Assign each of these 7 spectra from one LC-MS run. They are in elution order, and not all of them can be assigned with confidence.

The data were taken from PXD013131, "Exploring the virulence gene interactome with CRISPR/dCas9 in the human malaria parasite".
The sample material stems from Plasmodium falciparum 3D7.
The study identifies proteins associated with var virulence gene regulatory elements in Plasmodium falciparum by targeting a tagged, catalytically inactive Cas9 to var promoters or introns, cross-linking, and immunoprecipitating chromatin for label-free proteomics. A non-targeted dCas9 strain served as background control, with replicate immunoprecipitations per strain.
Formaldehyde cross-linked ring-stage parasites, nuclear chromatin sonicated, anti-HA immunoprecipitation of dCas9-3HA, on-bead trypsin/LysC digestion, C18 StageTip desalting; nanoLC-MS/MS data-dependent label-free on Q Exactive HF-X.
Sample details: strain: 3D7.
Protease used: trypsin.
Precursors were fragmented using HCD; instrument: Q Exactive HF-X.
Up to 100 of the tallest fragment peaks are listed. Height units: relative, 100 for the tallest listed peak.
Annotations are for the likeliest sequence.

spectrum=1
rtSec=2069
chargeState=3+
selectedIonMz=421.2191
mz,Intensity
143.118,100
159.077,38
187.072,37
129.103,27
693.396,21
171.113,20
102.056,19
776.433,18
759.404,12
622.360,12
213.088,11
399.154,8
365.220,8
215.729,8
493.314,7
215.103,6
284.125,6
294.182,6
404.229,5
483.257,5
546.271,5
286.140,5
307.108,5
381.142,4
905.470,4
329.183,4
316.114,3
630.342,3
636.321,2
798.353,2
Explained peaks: 294.18 y2, 365.22 y3, 493.31 y4, 622.36 y5, 693.40 y6, 776.43 y7, 905.47 y8, 546.27 y10 2+, 171.11 b2, 286.14 b3, 129.10 y1-H2O, 759.40 y7-NH3, 143.12 a2, 159.08 int. DA-CO, 187.07 int. DA, 213.09 int. ET(-h2o), 215.10 int. VD, 284.13 int. AET(-h2o), 316.11 int. DAE, 329.18 int. AEK, 399.15 int. DAET(-h2o), 102.06 imm. E
Assignment: AVDAET(-h2o)AEKAFK, probability 85%
Modified residues: dehydration on T6
Mass error: +0.4 ppm
Cleavages seen: 9 of 11
Species: Streptococcus sp.
Order taken from the database: A1-V2, F11-K12

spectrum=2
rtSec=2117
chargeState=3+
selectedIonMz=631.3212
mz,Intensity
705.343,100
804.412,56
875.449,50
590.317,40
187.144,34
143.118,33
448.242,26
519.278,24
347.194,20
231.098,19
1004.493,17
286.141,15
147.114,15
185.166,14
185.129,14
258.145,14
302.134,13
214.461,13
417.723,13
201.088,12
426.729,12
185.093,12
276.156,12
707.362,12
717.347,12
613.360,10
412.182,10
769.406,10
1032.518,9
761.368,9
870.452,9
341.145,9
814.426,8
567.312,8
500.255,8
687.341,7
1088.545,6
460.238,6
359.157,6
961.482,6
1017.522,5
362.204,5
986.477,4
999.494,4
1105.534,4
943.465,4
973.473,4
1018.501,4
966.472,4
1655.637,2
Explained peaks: 147.11 y1, 276.16 y2, 347.19 y3, 448.24 y4, 519.28 y5, 590.32 y6, 705.34 y7, 804.41 y8, 875.45 y9, 1004.49 y10, 1105.53 y11, 1017.52 b9, 1088.55 b10, 687.34 b13 2+, 258.15 y2-H2O, 986.48 y10-H2O, 567.31 b5-H2O, 769.41 b7-H2O, 870.45 b8-H2O, 999.49 b9-H2O, 500.26 b9-H2O 2+, 187.14 a2, 201.09 int. EA, 231.10 int. ET, 286.14 int. AVD, 302.13 int. TEA, 359.16 int. DAAT
Assignment: TLK(prop)GETTTEAVDAATAEK, probability 90%
Modified residues: propionylation on K3
Mass error: -0.2 ppm
Cleavages seen: 11 of 17
Species: Streptococcus sp.
Order taken from the database: T1-T7

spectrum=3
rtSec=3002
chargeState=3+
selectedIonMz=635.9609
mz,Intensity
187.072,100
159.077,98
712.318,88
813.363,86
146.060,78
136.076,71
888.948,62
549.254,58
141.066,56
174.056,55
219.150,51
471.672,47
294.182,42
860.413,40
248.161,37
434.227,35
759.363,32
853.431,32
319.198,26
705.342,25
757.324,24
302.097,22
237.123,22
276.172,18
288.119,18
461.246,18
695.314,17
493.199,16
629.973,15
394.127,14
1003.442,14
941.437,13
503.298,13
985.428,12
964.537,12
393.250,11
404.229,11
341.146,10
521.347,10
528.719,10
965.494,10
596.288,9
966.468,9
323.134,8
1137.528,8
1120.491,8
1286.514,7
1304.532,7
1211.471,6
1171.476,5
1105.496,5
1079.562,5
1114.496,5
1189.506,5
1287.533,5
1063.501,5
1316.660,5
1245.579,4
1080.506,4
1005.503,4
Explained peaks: 294.18 y2, 393.25 y3, 521.35 y4, 759.36 y14 2+, 860.41 y16 2+, 187.07 b2, 288.12 b3, 757.32 b15 2+, 276.17 y2-H2O, 159.08 a2
Assignment: GETTTEAVDAATAEKVFK + a calcium ion in place of two protons (+37.947 Da) (site open), probability 40%

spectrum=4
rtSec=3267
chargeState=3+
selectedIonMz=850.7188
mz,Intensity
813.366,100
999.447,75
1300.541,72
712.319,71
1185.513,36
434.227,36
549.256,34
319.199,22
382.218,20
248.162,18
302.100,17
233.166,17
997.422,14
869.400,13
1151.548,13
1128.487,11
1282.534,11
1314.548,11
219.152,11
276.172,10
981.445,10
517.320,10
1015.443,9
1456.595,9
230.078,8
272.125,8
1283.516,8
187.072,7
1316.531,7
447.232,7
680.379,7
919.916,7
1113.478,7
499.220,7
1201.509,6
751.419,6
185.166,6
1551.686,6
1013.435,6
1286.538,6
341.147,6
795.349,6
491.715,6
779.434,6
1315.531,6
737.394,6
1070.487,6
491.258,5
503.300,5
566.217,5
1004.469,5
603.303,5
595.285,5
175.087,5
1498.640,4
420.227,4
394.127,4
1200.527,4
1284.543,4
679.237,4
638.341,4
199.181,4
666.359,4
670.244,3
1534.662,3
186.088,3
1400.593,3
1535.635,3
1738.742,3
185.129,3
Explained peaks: 248.16 y2, 319.20 y3, 434.23 y4, 549.26 y5, 712.32 y6, 813.37 y7, 999.45 y8, 1128.49 y9, 1185.51 y10, 1300.54 y11, 517.32 b4, 680.38 b5, 751.42 b6, 1151.55 b10, 869.40 b15 2+, 919.92 b16 2+, 795.35 y7-H2O, 981.45 y8-H2O, 491.72 y8-NH3 2+, 1282.53 y11-H2O, 1283.52 y11-NH3, 219.15 a2, 186.09 int. AN, 187.07 int. GE, 230.08 int. ND, 272.13 int. GVD, 302.10 int. DGE, 394.13 int. YDD
Assignment: VFK(me)QYANDNGVDGEWTYDDATK, probability 60% or VFKQYAND(me)NGVDGEWTYDDATK, probability 20%
The fragments leave the site open.

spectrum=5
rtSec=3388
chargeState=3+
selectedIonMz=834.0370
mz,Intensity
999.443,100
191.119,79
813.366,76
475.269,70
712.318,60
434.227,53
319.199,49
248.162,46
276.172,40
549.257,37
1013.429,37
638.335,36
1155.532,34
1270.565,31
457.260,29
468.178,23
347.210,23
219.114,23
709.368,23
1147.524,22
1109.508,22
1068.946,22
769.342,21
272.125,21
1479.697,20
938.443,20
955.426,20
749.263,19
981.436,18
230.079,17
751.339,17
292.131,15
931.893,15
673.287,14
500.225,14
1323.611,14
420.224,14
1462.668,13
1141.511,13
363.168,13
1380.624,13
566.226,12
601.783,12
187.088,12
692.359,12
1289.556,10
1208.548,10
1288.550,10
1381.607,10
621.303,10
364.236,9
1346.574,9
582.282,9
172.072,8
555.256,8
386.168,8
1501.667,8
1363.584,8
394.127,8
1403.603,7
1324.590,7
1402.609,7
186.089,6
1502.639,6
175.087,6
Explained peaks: 248.16 y2, 319.20 y3, 434.23 y4, 549.26 y5, 712.32 y6, 813.37 y7, 999.44 y8, 500.23 y8 2+, 1155.53 y10, 931.89 y17 2+, 1013.43 y18 2+, 1141.51 y20 2+, 219.11 b2, 347.21 b3, 475.27 b4, 638.34 b5, 709.37 b6, 938.44 b8, 1109.51 b10, 555.26 b10 2+, 673.29 b12 2+, 1402.61 b13, 1501.67 b14, 751.34 b14 2+, 981.44 y8-H2O, 1068.95 y19-NH3 2+, 457.26 b4-H2O, 621.30 b5-NH3, 191.12 a2, 172.07 int. NG, 186.09 int. AN, 230.08 int. ND, 276.17 int. FK, 292.13 int. QY, 363.17 int. QYA, 386.17 int. DNGV, 394.13 int. YDD, 420.22 int. KQY, 566.23 int. WTYD, 1403.60 b13 isotope
Assignment: AFKQYANDNGVDGVWTYDDATK plus a sodium ion in place of a proton (+21.982 Da), site not determined, probability 90%
Species: Streptococcus sp.

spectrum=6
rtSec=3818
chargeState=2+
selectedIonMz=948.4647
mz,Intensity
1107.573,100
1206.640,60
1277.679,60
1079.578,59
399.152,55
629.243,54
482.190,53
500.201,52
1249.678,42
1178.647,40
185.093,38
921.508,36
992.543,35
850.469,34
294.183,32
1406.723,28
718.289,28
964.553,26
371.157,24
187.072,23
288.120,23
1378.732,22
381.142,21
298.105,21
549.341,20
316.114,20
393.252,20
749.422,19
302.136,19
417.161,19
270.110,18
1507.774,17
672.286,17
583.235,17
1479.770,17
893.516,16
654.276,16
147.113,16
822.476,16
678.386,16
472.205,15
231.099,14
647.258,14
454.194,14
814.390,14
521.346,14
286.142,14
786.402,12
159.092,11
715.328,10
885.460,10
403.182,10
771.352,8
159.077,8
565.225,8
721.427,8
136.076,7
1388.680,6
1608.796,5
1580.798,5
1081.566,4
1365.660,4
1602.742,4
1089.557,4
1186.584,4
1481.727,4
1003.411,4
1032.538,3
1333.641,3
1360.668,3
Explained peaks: 147.11 y1, 294.18 y2, 393.25 y3, 549.34 y4, 678.39 y5, 749.42 y6, 850.47 y7, 921.51 y8, 992.54 y9, 1107.57 y10, 1206.64 y11, 1277.68 y12, 1406.72 y13, 1507.77 y14, 187.07 b2, 288.12 b3, 1602.74 b16, 1089.56 y10-H2O, 270.11 b3-H2O, 371.16 b4-H2O, 472.21 b5-H2O, 672.29 b7-H2O, 771.35 b8-H2O, 159.08 a2, 231.10 int. ET, 286.14 int. EK(fo), 302.14 int. TEA, 403.18 int. TTEA
Assignment: GETTTEAVDAATAEK(fo)VFK, probability 90%
Modified residues: formylation on K15
Mass error: -0.6 ppm
Cleavages seen: 16 of 17
Species: Streptococcus sp.
Order taken from the database: G1-E2

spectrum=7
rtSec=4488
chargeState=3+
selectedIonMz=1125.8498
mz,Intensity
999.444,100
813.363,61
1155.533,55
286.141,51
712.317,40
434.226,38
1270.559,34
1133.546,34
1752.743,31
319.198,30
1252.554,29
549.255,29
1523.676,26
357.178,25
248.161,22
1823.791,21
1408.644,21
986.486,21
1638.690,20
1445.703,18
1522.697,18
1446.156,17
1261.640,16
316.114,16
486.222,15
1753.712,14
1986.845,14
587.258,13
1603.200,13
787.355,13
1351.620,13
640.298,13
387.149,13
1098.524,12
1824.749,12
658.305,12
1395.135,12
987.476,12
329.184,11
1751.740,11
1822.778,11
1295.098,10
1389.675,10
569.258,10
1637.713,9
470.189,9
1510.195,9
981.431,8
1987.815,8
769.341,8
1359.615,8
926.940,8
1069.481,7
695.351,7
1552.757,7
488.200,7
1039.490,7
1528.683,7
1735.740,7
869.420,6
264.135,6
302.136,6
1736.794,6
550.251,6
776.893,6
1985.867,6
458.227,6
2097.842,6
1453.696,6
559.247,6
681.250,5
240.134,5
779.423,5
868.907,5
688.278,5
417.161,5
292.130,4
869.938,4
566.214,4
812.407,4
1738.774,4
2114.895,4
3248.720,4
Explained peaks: 248.16 y2, 319.20 y3, 434.23 y4, 549.26 y5, 712.32 y6, 813.36 y7, 999.44 y8, 1098.52 y9, 1155.53 y10, 1270.56 y11, 1523.68 y14, 1638.69 y15, 1752.74 y16, 1823.79 y17, 1986.85 y18, 2114.90 y19, 1295.10 y23 2+, 1359.62 y24 2+, 1395.14 y25 2+, 1510.20 y27 2+, 1603.20 y29 2+, 286.14 b3, 357.18 b4, 486.22 b5, 587.26 b6, 658.31 b7, 787.36 b8, 458.23 b9 2+, 986.49 b10, 1133.55 b11, 1261.64 b12, 695.35 b13 2+, 1552.76 b14, 776.89 b14 2+, 812.41 b15 2+, 869.42 b16 2+, 926.94 b17 2+, 981.43 y8-H2O, 1252.55 y11-H2O, 1351.62 y12-H2O, 1408.64 y13-H2O, 1735.74 y16-NH3, 2097.84 y19-NH3, 569.26 b6-H2O, 640.30 b7-H2O, 769.34 b8-H2O, 329.18 a4, 264.14 int. QY-CO, 292.13 int. QY, 302.14 int. AET, 316.11 int. DAE, 417.16 int. DAET
Assignment: AVDAETAEKAFKQYANDN(-nh3)GVDGVWTYDDATK, probability 70%